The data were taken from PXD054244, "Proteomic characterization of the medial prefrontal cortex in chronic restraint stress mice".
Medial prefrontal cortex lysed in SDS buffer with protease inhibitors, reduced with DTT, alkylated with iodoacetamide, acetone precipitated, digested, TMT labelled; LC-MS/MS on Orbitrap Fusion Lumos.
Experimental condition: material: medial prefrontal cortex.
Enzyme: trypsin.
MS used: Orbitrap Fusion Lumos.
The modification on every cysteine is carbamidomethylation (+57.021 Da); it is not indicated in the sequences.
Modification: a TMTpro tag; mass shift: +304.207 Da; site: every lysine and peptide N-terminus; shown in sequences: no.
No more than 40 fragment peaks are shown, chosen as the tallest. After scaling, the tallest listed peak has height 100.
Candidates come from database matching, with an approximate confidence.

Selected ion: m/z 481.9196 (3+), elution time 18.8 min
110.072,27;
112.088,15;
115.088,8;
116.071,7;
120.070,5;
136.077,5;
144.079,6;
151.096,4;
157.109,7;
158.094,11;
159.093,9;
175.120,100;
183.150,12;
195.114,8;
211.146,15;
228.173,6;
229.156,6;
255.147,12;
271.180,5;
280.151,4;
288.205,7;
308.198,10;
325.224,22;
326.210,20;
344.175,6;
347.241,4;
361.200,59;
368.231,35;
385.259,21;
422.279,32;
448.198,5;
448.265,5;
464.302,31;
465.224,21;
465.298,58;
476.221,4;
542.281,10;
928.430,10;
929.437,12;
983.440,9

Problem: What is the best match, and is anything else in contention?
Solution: RPAHSDDWR
P(correct): 98%

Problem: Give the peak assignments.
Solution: immonium H = 110.072, immonium R-NH3 = 112.088, y1-H2O = 157.109, y1-NH3 = 158.094, immonium W = 159.093, y1 = 175.120, y2-NH3 = 344.175, y2 = 361.200, b7^2+ = 542.281, y8 = 983.440

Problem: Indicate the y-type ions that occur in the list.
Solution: y1, y2 and y8.

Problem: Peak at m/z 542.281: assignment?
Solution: The peak at m/z 542.281 belongs to b7^2+, i.e. the first 7 residues (RPAHSDD), charge 2+.